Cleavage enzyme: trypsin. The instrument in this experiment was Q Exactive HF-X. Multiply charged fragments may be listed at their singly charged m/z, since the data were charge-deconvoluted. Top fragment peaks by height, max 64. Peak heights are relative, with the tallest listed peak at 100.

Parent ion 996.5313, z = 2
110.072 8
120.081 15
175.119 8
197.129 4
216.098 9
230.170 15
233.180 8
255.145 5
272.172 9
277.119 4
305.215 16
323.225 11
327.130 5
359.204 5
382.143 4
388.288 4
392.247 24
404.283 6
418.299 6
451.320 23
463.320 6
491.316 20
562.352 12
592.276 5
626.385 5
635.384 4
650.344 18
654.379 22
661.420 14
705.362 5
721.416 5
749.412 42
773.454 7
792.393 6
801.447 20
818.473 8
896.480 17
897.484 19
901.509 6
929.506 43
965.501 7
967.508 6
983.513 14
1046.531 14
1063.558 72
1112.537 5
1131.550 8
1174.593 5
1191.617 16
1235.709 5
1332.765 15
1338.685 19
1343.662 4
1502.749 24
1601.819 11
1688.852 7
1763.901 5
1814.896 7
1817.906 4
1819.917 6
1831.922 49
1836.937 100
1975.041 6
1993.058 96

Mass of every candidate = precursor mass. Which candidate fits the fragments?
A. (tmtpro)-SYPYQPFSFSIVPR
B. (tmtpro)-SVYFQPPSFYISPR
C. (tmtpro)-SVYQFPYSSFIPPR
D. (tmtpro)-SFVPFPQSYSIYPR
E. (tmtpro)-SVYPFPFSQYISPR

B
The b and y ions that match come to 3 for A, 11 for B, 8 for C, 3 for D and 7 for E.

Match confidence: confident
Peak identities: [(120.081, "immonium F"), (175.119, "y1"), (255.145, "y2-NH3"), (272.172, "y2"), (305.215, "intact tag"), (359.204, "y3"), (392.247, "b1"), (463.320, "a2"), (491.316, "b2"), (592.276, "PPSFY internal"), (626.385, "a3"), (654.379, "b3"), (705.362, "PPSFYI internal"), (773.454, "a4"), (792.393, "y13-NH3²⁺"), (801.447, "b4"), (901.509, "a5"), (929.506, "b5"), (1046.531, "y9-NH3"), (1063.558, "y9"), (1174.593, "y10-NH3"), (1191.617, "y10"), (1338.685, "y11")]